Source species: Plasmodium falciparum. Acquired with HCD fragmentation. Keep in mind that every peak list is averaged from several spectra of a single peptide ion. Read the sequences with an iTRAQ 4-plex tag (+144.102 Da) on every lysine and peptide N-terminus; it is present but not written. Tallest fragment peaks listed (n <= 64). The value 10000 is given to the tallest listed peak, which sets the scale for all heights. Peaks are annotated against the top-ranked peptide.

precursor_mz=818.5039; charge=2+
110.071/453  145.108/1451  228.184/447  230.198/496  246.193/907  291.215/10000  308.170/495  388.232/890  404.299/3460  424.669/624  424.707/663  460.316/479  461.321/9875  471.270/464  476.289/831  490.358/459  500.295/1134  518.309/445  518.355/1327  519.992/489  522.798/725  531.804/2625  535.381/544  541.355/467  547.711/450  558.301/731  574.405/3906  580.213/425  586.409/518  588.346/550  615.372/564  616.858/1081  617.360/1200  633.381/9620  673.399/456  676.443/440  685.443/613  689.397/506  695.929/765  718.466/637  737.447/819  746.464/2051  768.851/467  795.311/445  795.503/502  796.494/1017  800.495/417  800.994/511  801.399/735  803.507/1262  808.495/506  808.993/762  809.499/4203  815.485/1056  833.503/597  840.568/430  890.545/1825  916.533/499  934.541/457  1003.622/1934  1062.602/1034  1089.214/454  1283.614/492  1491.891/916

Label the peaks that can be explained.
y1+ 291.22 | y3+ 461.32 | b3+ 633.38 | parent-H2O++ 809.50 | y4+ 574.41 | y2+ 404.30 | b7++ 531.80 | b4+ 746.46 | y8+ 1003.62 | y7+ 890.55 | intact tag 145.11 | b2+ 518.36 | y6+ 803.51 | b9++ M+1 617.36 | b9++ 616.86 | b5-H2O+ 815.49 | b7+ 1062.60 | internal-KD 388.23 | y10++ 695.93 | b7-H2O++ 522.80 | a4+ 718.47 | y5-NH3+ 685.44 | b5+ 833.50 | b3-H2O+ 615.37 | b8++ 588.35 | b6-H2O+ 916.53 | a2+ 490.36 | b6+ 934.54 | b10++ 673.40

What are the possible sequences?
TKDLSTQIGLK (prob. 99%)

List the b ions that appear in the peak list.
b2, b3, b4, b5, b6, b7, b8, b9 and b10.

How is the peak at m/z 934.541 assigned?
m/z 934.541 is assigned as b6+, that is, the first 6 residues (TKDLST), charge 1+.

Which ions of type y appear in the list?
y1, y2, y3, y4, y6, y7, y8 and y10.